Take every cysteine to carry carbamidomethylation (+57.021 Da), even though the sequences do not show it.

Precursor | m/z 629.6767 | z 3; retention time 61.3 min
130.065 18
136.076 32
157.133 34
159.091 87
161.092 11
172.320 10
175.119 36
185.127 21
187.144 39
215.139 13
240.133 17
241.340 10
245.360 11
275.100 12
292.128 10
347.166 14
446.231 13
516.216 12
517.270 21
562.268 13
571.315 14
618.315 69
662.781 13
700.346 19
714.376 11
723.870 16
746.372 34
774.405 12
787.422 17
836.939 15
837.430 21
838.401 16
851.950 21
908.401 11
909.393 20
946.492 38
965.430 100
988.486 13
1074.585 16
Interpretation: ALEKEEIKSIQTAVGDR (0.99)
PTMs: none
Molecular formula: C80H139N23O29
Theoretical neutral mass: 1886.0109 Da
Error: -1.4 ppm
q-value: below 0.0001
Protein match: Phosphoglucosamine mutase (glmM, A0ABN3ZIP0)
Species: Bacillus atrophaeus
Observed mass: 1886.008 Da
Fragment matches:
a2 157.133
y1 175.119
b2 185.127
y3 347.166
y4 446.231
y5 517.270
b5 571.315
y6 618.315
b6 700.346
y13-18^2+ 714.376
y7 746.372
y14^2+ 787.422
y15^2+ 851.950
y9 946.492
y10 1074.585

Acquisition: Sample species: Bacillus atrophaeus ATCC 9372. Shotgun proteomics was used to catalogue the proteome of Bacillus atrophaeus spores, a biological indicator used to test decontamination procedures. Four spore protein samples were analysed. The sample: strain: ATCC 9372; material: spores; extract: SDS-PAGE single band, trypsin digest. Peptides were generated by digestion with trypsin. The instrument was Q Exactive HF.